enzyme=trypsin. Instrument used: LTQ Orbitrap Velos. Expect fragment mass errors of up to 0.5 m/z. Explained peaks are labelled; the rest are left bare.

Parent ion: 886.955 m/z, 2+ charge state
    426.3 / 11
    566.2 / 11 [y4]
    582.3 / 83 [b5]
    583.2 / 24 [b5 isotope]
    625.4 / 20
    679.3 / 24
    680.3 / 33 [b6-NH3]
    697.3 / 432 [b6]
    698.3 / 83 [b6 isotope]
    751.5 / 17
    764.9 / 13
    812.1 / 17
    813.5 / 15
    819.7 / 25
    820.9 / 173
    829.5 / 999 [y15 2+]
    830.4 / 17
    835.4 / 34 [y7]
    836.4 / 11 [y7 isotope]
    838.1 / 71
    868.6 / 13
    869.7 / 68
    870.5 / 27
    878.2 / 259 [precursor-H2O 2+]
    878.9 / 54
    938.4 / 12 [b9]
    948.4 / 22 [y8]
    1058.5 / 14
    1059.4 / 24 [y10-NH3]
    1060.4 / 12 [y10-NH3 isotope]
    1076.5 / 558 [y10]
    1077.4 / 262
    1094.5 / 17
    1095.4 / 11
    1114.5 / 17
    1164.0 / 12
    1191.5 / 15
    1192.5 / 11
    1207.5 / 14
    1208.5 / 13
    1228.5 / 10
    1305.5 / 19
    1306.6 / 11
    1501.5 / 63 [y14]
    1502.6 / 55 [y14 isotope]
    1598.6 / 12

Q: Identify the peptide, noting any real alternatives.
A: DRPVNDGALGVINNYR, near certain, 99%

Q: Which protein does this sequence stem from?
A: Trifunctional enzyme subunit alpha, mitochondrial (BEMITA_LOCUS118, A0AAI8Y632), residues 656 to 671.

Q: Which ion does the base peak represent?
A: The peak at m/z 829.5 is y15 2+: the last 15 residues (RPVNDGALGVINNYR), charge 2+.

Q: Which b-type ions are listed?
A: b5, b6 and b9.

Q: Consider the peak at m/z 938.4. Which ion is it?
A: mz=938.4; ion=b9; description=the first 9 residues (DRPVNDGAL), charge 1+